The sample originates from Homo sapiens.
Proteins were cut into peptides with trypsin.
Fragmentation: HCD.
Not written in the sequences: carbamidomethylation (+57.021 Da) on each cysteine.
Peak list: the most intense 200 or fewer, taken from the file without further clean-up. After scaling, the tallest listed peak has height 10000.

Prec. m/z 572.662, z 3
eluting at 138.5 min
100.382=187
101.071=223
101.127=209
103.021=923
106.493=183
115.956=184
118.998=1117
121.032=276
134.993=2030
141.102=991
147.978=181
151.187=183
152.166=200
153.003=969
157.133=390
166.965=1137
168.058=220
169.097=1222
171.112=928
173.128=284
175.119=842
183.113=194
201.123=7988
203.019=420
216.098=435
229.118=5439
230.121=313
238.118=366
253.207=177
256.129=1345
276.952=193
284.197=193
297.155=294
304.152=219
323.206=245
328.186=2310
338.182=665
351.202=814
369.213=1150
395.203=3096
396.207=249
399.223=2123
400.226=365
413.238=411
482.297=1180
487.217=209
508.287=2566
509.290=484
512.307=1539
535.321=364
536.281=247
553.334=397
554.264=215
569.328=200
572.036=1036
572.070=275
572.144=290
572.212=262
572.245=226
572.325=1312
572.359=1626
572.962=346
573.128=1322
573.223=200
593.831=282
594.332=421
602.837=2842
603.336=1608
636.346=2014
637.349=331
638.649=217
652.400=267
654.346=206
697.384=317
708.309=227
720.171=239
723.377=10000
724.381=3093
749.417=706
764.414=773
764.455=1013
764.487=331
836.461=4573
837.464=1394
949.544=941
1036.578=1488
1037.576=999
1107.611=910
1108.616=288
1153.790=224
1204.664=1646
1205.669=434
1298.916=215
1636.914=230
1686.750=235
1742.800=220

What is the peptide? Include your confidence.
DLVALPASLISQIGYR
Chance of being right: 99%
Also possible: none close

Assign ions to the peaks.
101.071 = Imm-Q, 141.102 = int. PA-CO, 169.097 = int. PA, 171.112 = int. VA, 175.119 = y1, 201.123 = a2, 216.098 = int. SQ, 229.118 = b2, 230.121 = b2 isotope, 238.118 = int. PAS-H2O, 256.129 = int. PAS, 284.197 = int. LVA, 328.186 = b3, 338.182 = y2, 369.213 = int. LPAS, 395.203 = y3, 396.207 = y3 isotope, 399.223 = b4, 400.226 = b4 isotope, 482.297 = int. PASLI, 508.287 = y4, 509.290 = y4 isotope, 512.307 = b5, 569.328 = int. PASLIS, 593.831 = y11-H2O^2+, 602.837 = y11^2+, 603.336 = y11^2+ isotope, 636.346 = y5, 637.349 = y5 isotope, 723.377 = y6, 724.381 = y6 isotope, 749.417 = b8-H2O, 836.461 = y7, 837.464 = y7 isotope, 949.544 = y8, 1036.578 = y9, 1037.576 = y9 isotope, 1107.611 = y10, 1108.616 = y10 isotope, 1204.664 = y11, 1205.669 = y11 isotope

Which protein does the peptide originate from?
Nucleus accumbens-associated protein 2 (NACC2, Q96BF6), residues 316 to 331.

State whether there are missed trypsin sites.
None were missed.

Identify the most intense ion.
For m/z 723.377, the assignment is y6: the last 6 residues (SQIGYR), charge 1+.